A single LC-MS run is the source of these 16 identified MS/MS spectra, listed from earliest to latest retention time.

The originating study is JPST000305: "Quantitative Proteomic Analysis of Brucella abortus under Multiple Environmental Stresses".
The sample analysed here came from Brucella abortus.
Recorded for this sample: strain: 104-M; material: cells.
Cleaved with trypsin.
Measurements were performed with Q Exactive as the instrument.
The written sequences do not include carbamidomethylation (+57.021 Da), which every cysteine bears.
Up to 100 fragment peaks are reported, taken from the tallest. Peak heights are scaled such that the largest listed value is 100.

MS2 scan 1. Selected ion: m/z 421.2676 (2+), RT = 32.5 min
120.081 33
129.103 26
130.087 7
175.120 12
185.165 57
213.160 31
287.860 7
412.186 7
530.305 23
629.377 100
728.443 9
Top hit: IVVLNAGR - 0.99
Mass error: +3.0 ppm
Fragment matches:
m/z 175.120: y1
m/z 530.305: y5
m/z 629.377: y6
m/z 728.443: y7
m/z 213.160: b2
m/z 185.165: a2

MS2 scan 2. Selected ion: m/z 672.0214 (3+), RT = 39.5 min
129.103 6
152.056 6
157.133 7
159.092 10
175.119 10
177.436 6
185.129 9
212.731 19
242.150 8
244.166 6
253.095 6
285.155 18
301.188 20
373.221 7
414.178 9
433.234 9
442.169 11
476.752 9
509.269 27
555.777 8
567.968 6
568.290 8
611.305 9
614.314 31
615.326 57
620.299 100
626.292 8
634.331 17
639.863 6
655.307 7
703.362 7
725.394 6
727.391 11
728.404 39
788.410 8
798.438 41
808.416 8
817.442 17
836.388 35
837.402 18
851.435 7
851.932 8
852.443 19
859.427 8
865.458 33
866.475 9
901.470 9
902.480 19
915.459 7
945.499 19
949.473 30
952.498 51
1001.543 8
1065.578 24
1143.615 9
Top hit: IAGAHDGDVIISHINQPTR - 0.99
Mass error: +1.6 ppm
Fragment matches:
m/z 175.119: y1
m/z 373.221: y3
m/z 615.326: y5
m/z 728.404: y6
m/z 865.458: y7
m/z 433.234: y7 2+
m/z 952.498: y8
m/z 476.752: y8 2+
m/z 1065.578: y9
m/z 725.394: y13 2+
m/z 851.435: y15 2+
m/z 915.459: y17 2+
m/z 185.129: b2
m/z 242.150: b3
m/z 836.388: b9
m/z 949.473: b10
m/z 157.133: a2
m/z 851.932: y15 2+ 13C

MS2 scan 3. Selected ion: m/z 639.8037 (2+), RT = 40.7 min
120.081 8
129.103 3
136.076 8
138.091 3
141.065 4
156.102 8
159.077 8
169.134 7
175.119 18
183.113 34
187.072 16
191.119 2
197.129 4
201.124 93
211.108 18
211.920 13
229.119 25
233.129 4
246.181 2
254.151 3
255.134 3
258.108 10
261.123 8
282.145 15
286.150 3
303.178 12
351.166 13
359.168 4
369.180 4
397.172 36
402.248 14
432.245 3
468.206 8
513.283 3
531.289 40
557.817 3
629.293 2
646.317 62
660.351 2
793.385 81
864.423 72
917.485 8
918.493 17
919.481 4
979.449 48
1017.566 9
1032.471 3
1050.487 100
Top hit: EVADAFDEVQR - 0.99
Mass error: +3.2 ppm
Fragment matches:
m/z 175.119: y1
m/z 303.178: y2
m/z 402.248: y3
m/z 531.289: y4
m/z 646.317: y5
m/z 793.385: y6
m/z 864.423: y7
m/z 979.449: y8
m/z 1050.487: y9
m/z 229.119: b2
m/z 286.150: y2-NH3
m/z 513.283: y4-H2O
m/z 629.293: y5-NH3
m/z 1032.471: y9-H2O
m/z 211.108: b2-H2O
m/z 282.145: b3-H2O
m/z 397.172: b4-H2O
m/z 468.206: b5-H2O
m/z 201.124: a2
m/z 159.077: internal AD-CO
m/z 187.072: internal AD
m/z 258.108: internal ADA
m/z 120.081: immonium F

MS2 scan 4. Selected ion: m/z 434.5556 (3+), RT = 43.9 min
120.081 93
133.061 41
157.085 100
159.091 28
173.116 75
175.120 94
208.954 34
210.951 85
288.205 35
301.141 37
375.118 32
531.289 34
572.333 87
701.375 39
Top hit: AAEESLEFHLR - 0.90
Mass error: +2.9 ppm
Fragment matches:
m/z 175.120: y1
m/z 288.205: y2
m/z 572.333: y4
m/z 701.375: y5
m/z 120.081: immonium F

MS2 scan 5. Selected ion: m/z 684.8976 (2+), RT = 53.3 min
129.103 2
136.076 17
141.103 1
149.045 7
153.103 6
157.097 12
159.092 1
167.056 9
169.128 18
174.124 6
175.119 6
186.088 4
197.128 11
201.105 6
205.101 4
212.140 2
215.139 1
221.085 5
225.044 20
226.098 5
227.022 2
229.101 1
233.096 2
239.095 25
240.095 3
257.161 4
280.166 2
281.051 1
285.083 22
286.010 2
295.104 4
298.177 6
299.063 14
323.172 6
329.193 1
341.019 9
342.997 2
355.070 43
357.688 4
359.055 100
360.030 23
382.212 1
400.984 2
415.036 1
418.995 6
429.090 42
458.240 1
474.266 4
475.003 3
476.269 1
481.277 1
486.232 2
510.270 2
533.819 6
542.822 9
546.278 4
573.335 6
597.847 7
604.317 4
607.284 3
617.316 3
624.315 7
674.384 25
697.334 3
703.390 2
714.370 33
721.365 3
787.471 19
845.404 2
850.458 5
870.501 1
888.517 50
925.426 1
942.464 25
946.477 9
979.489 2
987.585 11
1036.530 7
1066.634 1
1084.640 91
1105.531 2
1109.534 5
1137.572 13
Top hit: VGQPVTLTVDALR - 0.99
Mass error: +2.5 ppm
Fragment matches:
m/z 175.119: y1
m/z 474.266: y4
m/z 573.335: y5
m/z 674.384: y6
m/z 787.471: y7
m/z 888.517: y8
m/z 987.585: y9
m/z 1084.640: y10
m/z 542.822: y10 2+
m/z 157.097: b2
m/z 382.212: b4
m/z 481.277: b5
m/z 870.501: y8-H2O
m/z 1066.634: y10-H2O
m/z 533.819: y10-H2O 2+
m/z 597.847: y11-H2O 2+
m/z 129.103: a2
m/z 257.161: a3
m/z 280.166: internal PVT-H2O
m/z 298.177: internal PVT
Probably co-isolated: TMTGEFVQFGPR, 2+, precursor 685.33. Ions: b2 233.096, y3 329.193, y5 604.317, y6 703.390, y7 850.458, y10 1137.572

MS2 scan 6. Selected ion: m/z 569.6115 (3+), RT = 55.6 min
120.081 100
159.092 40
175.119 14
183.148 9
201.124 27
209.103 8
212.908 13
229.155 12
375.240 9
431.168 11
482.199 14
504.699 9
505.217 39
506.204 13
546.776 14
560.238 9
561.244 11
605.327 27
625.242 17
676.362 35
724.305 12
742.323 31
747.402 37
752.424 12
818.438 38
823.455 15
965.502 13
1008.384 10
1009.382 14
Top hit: HAESMSVFAAATELSR - 0.99
Mass error: +1.9 ppm
Fragment matches:
m/z 175.119: y1
m/z 375.240: y3
m/z 605.327: y5
m/z 676.362: y6
m/z 747.402: y7
m/z 818.438: y8
m/z 965.502: y9
m/z 209.103: b2
m/z 742.323: b7
m/z 625.242: b6-H2O
m/z 724.305: b7-H2O
m/z 201.124: internal LS
m/z 120.081: immonium F

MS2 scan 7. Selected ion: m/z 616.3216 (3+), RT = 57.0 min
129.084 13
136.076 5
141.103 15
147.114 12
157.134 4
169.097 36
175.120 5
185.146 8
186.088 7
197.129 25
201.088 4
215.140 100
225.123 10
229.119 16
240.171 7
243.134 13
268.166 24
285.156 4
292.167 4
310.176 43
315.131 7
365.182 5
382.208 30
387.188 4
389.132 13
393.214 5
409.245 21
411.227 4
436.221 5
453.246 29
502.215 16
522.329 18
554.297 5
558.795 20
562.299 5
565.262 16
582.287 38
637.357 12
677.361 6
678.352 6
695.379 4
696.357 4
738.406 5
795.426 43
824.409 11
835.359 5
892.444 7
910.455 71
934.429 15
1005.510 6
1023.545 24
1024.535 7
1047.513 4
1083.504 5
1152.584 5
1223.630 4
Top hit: EIPAVNAEIDGTDIVYK - 0.99
Mass error: +3.8 ppm
Fragment matches:
m/z 147.114: y1
m/z 310.176: y2
m/z 409.245: y3
m/z 522.329: y4
m/z 637.357: y5
m/z 738.406: y6
m/z 795.426: y7
m/z 910.455: y8
m/z 1023.545: y9
m/z 1152.584: y10
m/z 1223.630: y11
m/z 243.134: b2
m/z 411.227: b4
m/z 695.379: b7
m/z 824.409: b8
m/z 292.167: y2-H2O
m/z 892.444: y8-H2O
m/z 225.123: b2-H2O
m/z 393.214: b4-H2O
m/z 677.361: b7-H2O
m/z 678.352: b7-NH3
m/z 215.140: a2
m/z 141.103: internal PA-CO
m/z 169.097: internal PA
m/z 186.088: internal NA
m/z 201.088: internal AE
m/z 229.119: internal ID
m/z 268.166: internal PAV
m/z 285.156: internal AVN
m/z 315.131: internal NAE
m/z 382.208: internal PAVN
m/z 387.188: internal IDGT
m/z 389.132: internal DGTD
m/z 453.246: internal PAVNA
m/z 582.287: internal PAVNAE
m/z 136.076: immonium Y

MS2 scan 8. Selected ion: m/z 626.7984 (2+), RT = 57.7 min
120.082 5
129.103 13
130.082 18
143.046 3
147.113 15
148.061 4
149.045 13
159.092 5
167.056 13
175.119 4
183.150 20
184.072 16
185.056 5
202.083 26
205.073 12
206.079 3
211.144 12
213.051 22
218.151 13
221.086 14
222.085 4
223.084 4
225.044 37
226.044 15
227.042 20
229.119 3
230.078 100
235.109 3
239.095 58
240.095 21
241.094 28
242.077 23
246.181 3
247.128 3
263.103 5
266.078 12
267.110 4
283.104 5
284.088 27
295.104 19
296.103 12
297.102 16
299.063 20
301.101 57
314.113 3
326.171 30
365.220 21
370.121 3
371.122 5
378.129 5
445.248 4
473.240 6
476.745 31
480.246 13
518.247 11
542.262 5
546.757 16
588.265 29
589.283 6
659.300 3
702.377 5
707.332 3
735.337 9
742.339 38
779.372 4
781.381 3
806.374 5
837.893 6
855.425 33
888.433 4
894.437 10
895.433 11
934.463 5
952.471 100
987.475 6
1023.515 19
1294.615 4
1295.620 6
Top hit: NDAPLDFDFAK - 0.99
Mass error: +4.1 ppm
Fragment matches:
m/z 147.113: y1
m/z 218.151: y2
m/z 365.220: y3
m/z 480.246: y4
m/z 742.339: y6
m/z 855.425: y7
m/z 952.471: y8
m/z 476.745: y8 2+
m/z 1023.515: y9
m/z 230.078: b2
m/z 129.103: y1-H2O
m/z 934.463: y8-H2O
m/z 213.051: b2-NH3
m/z 283.104: b3-H2O
m/z 284.088: b3-NH3
m/z 202.083: a2
m/z 326.171: internal PLD
m/z 378.129: internal DFD
m/z 473.240: internal PLDF
m/z 588.265: internal PLDFD
m/z 735.337: internal PLDFDF
m/z 120.082: immonium F

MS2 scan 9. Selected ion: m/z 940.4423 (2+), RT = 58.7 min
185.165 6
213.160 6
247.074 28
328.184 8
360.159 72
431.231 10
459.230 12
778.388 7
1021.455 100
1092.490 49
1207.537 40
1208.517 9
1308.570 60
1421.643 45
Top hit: MDLVLTDAPCTGSGTWR - 0.90
Mass error: +5.1 ppm
Fragment matches:
m/z 1021.455: y9
m/z 1092.490: y10
m/z 1207.537: y11
m/z 1308.570: y12
m/z 1421.643: y13
m/z 247.074: b2
m/z 360.159: b3
m/z 459.230: b4
m/z 431.231: a4
m/z 185.165: internal LV-CO
m/z 213.160: internal LV
m/z 328.184: internal DLV

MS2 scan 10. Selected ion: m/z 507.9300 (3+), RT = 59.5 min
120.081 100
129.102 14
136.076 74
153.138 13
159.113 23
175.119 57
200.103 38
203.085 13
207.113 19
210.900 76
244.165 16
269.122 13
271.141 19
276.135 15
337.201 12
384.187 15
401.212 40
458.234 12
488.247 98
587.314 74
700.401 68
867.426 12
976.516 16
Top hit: AQAFQFELVSPER - 0.99
Mass error: +3.8 ppm
Fragment matches:
m/z 175.119: y1
m/z 401.212: y3
m/z 488.247: y4
m/z 587.314: y5
m/z 700.401: y6
m/z 976.516: y8
m/z 200.103: b2
m/z 271.141: b3
m/z 384.187: y3-NH3
m/z 276.135: internal FQ
m/z 120.081: immonium F

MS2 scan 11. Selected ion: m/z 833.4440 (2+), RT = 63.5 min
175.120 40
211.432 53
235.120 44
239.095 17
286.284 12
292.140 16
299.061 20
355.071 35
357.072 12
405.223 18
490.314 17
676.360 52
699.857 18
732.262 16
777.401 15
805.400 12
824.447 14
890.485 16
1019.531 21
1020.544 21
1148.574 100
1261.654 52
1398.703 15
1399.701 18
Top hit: IGPHLEETIPAFWR - 0.99
Mass error: +3.6 ppm
Fragment matches:
m/z 175.120: y1
m/z 676.360: y5
m/z 890.485: y7
m/z 1019.531: y8
m/z 1148.574: y9
m/z 1261.654: y10
m/z 1398.703: y11
m/z 699.857: y11 2+
m/z 405.223: b4
m/z 824.447: prec-H2O 2+
m/z 235.120: internal PH
m/z 292.140: internal GPH
m/z 1399.701: y11 13C

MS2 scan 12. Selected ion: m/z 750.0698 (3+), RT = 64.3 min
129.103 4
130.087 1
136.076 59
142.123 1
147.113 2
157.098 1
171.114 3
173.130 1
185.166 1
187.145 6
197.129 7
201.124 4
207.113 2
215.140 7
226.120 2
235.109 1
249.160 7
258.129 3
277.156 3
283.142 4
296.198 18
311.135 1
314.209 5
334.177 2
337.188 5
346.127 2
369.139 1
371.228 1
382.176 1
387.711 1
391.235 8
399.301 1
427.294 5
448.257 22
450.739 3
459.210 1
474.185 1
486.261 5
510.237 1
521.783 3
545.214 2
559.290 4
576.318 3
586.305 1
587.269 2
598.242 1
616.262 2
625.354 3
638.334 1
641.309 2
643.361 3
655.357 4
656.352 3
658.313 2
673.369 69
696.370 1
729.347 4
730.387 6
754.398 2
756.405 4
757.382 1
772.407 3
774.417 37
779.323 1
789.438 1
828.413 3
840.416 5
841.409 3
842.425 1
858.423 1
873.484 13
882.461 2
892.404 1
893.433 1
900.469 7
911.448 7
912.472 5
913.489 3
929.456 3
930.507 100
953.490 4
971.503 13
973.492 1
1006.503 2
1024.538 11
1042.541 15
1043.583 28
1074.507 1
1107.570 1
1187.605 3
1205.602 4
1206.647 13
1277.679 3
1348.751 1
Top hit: LTVLSEEQAAYIGVTPQGPFK - 0.99
Mass error: +3.9 ppm
Fragment matches:
m/z 147.113: y1
m/z 391.235: y3
m/z 448.257: y4
m/z 576.318: y5
m/z 673.369: y6
m/z 337.188: y6 2+
m/z 774.417: y7
m/z 387.711: y7 2+
m/z 873.484: y8
m/z 930.507: y9
m/z 1043.583: y10
m/z 1206.647: y11
m/z 1277.679: y12
m/z 1348.751: y13
m/z 911.448: y17 2+
m/z 215.140: b2
m/z 314.209: b3
m/z 427.294: b4
m/z 643.361: b6
m/z 772.407: b7
m/z 900.469: b8
m/z 971.503: b9
m/z 1042.541: b10
m/z 1205.602: b11
m/z 129.103: y1-H2O
m/z 130.087: y1-NH3
m/z 277.156: y2-NH3
m/z 559.290: y5-NH3
m/z 656.352: y6-NH3
m/z 756.405: y7-H2O
m/z 757.382: y7-NH3
m/z 913.489: y9-NH3
m/z 730.387: y14-NH3 2+
m/z 197.129: b2-H2O
m/z 296.198: b3-H2O
m/z 625.354: b6-H2O
m/z 754.398: b7-H2O
m/z 882.461: b8-H2O
m/z 953.490: b9-H2O
m/z 1024.538: b10-H2O
m/z 1187.605: b11-H2O
m/z 187.145: a2
m/z 157.098: internal GV
m/z 171.114: internal IG
m/z 173.130: internal TV-CO
m/z 201.124: internal TV
m/z 207.113: internal AY-CO
m/z 226.120: internal PQ
m/z 235.109: internal AY
m/z 283.142: internal PQG
m/z 334.177: internal YIG
m/z 346.127: internal SEE
m/z 371.228: internal IGVT
m/z 459.210: internal LSEE
m/z 474.185: internal SEEQ
m/z 136.076: immonium Y

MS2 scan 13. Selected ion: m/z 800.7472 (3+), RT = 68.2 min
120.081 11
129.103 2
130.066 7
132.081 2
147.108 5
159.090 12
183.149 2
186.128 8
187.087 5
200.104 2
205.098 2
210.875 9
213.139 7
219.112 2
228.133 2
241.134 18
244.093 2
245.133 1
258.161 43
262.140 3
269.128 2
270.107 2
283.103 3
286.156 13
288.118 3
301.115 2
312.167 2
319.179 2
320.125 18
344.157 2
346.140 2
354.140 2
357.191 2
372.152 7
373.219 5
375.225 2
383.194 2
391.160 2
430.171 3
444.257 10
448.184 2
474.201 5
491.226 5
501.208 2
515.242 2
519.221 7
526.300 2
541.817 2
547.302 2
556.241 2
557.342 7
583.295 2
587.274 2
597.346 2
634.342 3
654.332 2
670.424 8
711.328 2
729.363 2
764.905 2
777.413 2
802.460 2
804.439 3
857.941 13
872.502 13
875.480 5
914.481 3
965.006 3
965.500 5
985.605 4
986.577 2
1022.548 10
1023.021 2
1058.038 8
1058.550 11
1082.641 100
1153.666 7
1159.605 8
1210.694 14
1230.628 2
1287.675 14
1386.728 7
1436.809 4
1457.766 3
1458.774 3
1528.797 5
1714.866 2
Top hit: WVADTLGEAAVGAHFAAVSTALDK - 0.99
Mass error: +3.2 ppm
Fragment matches:
m/z 262.140: y2
m/z 375.225: y3
m/z 547.302: y5
m/z 634.342: y6
m/z 804.439: y8
m/z 875.480: y9
m/z 1022.548: y10
m/z 1159.605: y11
m/z 1230.628: y12
m/z 1287.675: y13
m/z 1386.728: y14
m/z 1457.766: y15
m/z 1528.797: y16
m/z 764.905: y16 2+
m/z 1714.866: y18
m/z 857.941: y18 2+
m/z 914.481: y19 2+
m/z 965.006: y20 2+
m/z 1058.038: y22 2+
m/z 286.156: b2
m/z 357.191: b3
m/z 129.103: y1-H2O
m/z 258.161: a2
m/z 228.133: internal AVG
m/z 270.107: internal ADT-H2O
m/z 288.118: internal ADT
m/z 120.081: immonium F
m/z 159.090: immonium W
m/z 965.500: y20 2+ 13C
m/z 1458.774: y15 13C

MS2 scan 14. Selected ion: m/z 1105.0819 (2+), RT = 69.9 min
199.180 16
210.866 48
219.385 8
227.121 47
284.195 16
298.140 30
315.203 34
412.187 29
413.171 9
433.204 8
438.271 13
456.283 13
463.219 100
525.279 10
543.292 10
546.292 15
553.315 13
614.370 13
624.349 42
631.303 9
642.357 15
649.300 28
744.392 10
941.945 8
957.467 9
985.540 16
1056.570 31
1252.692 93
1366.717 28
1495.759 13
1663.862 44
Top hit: LLGFDPAENPVALQLGGSDPAK - 0.90
Mass error: +3.0 ppm
Fragment matches:
m/z 315.203: y3
m/z 631.303: y7
m/z 744.392: y8
m/z 985.540: y10
m/z 1056.570: y11
m/z 1252.692: y13
m/z 1366.717: y14
m/z 1495.759: y15
m/z 1663.862: y17
m/z 284.195: b3
m/z 546.292: b5
m/z 957.467: b9
m/z 199.180: a2
m/z 298.140: internal PAE

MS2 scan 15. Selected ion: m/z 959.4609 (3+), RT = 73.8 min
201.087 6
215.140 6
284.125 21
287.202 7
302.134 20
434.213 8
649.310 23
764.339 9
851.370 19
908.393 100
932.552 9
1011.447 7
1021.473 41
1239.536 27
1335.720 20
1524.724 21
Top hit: AETIVAESVLHDMGAISMIGSDSQAMGR - 0.90
Mass error: +3.3 ppm
Fragment matches:
m/z 434.213: y4
m/z 649.310: y6
m/z 764.339: y7
m/z 851.370: y8
m/z 908.393: y9
m/z 1021.473: y10
m/z 1239.536: y12
m/z 201.087: b2
m/z 302.134: b3
m/z 1524.724: b15
m/z 284.125: b3-H2O
m/z 215.140: internal TI

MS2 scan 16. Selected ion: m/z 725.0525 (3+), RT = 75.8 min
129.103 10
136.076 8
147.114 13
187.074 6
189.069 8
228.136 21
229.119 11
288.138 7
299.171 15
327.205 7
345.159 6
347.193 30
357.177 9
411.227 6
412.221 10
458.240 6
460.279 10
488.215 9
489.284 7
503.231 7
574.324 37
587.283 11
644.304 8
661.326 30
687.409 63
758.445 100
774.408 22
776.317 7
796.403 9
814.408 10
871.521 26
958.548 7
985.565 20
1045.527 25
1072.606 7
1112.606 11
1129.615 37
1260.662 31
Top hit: ADIGMVGLGVMGSNLALNIAEK - 0.99
Mass error: +3.4 ppm
Fragment matches:
m/z 147.114: y1
m/z 347.193: y3
m/z 460.279: y4
m/z 574.324: y5
m/z 687.409: y6
m/z 758.445: y7
m/z 871.521: y8
m/z 985.565: y9
m/z 1072.606: y10
m/z 1129.615: y11
m/z 1260.662: y12
m/z 187.074: b2
m/z 357.177: b4
m/z 488.215: b5
m/z 587.283: b6
m/z 644.304: b7
m/z 814.408: b9
m/z 129.103: y1-H2O
m/z 1112.606: y11-NH3
m/z 796.403: b9-H2O
m/z 189.069: internal GM
m/z 228.136: internal NL
m/z 229.119: internal DI
m/z 288.138: internal GMV
m/z 299.171: internal NLA
m/z 327.205: internal VGLG
m/z 345.159: internal GMVG